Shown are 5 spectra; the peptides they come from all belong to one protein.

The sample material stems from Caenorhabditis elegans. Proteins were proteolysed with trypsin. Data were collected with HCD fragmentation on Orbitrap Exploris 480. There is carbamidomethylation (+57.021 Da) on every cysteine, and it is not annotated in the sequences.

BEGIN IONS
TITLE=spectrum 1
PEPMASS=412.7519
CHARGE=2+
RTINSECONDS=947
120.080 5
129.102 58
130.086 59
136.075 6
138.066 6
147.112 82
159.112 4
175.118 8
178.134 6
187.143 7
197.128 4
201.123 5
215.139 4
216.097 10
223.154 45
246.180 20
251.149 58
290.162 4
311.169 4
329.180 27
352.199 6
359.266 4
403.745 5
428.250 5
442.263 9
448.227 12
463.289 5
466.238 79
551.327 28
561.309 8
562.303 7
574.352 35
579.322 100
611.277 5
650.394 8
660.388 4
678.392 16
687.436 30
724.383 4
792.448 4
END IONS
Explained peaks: 129.102 = y1-H2O | 130.086 = y1-NH3 | 147.112 = y1 | 187.143 = internal-LT-CO | 197.128 = internal-LT-H2O | 215.139 = internal-LT | 216.097 = internal-TN | 223.154 = a2 | 246.180 = y2 | 251.149 = b2 | 290.162 = b5^2 | 311.169 = internal-LTN-H2O | 329.180 = internal-LTN | 352.199 = b3 | 359.266 = y3 | 403.745 = precursor-H2O^2 | 428.250 = internal-TNLV | 442.263 = internal-LTNL | 448.227 = b4-H2O | 466.238 = b4 | 551.327 = a5 | 561.309 = b5-H2O | 574.352 = y5 | 579.322 = b5 | 650.394 = a6 | 678.392 = b6 | 687.436 = y6
Best match: HLTNLVK
P(correct): 0.99

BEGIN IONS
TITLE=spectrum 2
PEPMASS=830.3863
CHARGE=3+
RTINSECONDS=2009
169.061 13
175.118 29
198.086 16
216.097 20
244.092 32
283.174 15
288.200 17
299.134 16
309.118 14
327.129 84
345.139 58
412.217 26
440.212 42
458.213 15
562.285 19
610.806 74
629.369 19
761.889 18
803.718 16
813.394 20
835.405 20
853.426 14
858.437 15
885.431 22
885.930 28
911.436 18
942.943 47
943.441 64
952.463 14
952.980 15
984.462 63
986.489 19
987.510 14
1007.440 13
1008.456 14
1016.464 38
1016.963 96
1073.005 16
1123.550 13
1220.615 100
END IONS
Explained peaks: 169.061 = b2-H2O | 175.118 = y1 | 216.097 = a3 | 244.092 = b3 | 288.200 = y2 | 327.129 = b4-H2O | 345.139 = b4 | 440.212 = b5-H2O | 562.285 = y9^2 | 610.806 = y10^2 | 629.369 = y5 | 853.426 = y15-CH4SO^2 | 858.437 = y7 | 885.431 = y15^2 | 885.930 = y15^2 M+1 | 942.943 = y16^2 | 943.441 = y16^2 M+1 | 984.462 = y17-CH4SO^2 | 986.489 = y8 | 1007.440 = y17-H2O^2 | 1016.464 = y17^2 | 1073.005 = y18^2 | 1123.550 = y9 | 1220.615 = y10
Best match: [Acetyl]-SGGTIM[Oxidation]DTM[Oxidation]TSLPHQNDQNVIR
P(correct): 0.99

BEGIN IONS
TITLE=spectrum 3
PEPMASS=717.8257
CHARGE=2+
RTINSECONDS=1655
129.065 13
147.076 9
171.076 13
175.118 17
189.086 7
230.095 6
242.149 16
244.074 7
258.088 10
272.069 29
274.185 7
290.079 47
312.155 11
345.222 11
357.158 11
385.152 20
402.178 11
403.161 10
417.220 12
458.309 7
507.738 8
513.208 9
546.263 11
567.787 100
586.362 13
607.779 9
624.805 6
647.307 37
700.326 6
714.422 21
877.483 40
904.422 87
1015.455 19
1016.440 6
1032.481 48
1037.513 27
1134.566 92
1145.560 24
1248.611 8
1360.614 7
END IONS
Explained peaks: 175.118 = y1 | 242.149 = internal-IQ | 272.069 = b2-H2O | 290.079 = b2 | 385.152 = b3-H2O | 402.178 = internal-CIQ | 403.161 = b3 | 417.220 = y3 | 507.738 = y8-H2O^2 | 513.208 = b4-H2O | 546.263 = y4 | 647.307 = y5 | 904.422 = y7 | 1015.455 = y8-NH3 | 1032.481 = y8 | 1145.560 = y9
Best match: ECIQWATEQNR
P(correct): 0.99

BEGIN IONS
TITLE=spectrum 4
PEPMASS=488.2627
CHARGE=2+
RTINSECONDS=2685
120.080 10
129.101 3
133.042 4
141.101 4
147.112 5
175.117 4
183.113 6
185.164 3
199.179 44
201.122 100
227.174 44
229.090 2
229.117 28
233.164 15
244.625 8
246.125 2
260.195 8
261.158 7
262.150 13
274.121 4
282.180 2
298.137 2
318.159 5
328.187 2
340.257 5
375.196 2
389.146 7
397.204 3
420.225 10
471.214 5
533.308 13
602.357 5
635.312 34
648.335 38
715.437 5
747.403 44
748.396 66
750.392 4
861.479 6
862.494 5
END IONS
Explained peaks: 129.101 = y1-H2O | 133.042 = imm C(cam) | 147.112 = y1 | 201.122 = a2 | 229.117 = b2 | 246.125 = internal-LC-CO | 260.195 = y2 | 274.121 = internal-LC | 328.187 = b3 | 389.146 = internal-DLC | 420.225 = y3 | 533.308 = y4 | 648.335 = y5 | 747.403 = y6
Best match: DLVDLCLK
P(correct): 0.99

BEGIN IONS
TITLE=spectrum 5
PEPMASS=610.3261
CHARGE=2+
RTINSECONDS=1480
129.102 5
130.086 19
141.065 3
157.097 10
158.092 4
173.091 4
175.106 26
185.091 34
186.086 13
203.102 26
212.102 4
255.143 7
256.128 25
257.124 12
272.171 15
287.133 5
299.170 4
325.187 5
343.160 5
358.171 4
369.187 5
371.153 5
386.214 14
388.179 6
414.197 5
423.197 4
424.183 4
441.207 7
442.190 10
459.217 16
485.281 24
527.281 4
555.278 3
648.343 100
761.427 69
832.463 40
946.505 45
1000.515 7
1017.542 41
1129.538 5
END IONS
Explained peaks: 158.092 = y1-NH3 | 173.091 = internal-TA | 175.106 = a2 | 185.091 = b2-H2O | 186.086 = internal-AN | 203.102 = b2 | 212.102 = internal-NP | 255.143 = y2-NH3 | 256.128 = b3-H2O | 257.124 = internal-ANA | 272.171 = y2 | 287.133 = internal-TAN | 299.170 = internal-NAI | 358.171 = internal-TANA | 369.187 = y3-NH3 | 371.153 = b4-NH3 | 386.214 = y3 | 388.179 = b4 | 441.207 = b5-H2O | 442.190 = b5-NH3 | 459.217 = b5 | 485.281 = y4 | 555.278 = b6-NH3 | 648.343 = y5 | 761.427 = y6 | 832.463 = y7 | 946.505 = y8 | 1000.515 = y9-NH3 | 1017.542 = y9
Best match: TTANAIYVNPR
P(correct): 0.99

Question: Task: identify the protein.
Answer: Probable 26S proteasome regulatory subunit rpn-6.1 (rpn-6.1, Q20938).

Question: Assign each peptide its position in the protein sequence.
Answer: SGGTIMDTMTSLPHQNDQNVIR (20-41), HLTNLVK (42-48), DLVDLCLK (105-112), ECIQWATEQNR (127-137), TTANAIYVNPR (210-220).

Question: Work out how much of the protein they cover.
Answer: Residue count: 59 covered of 438 total (13%).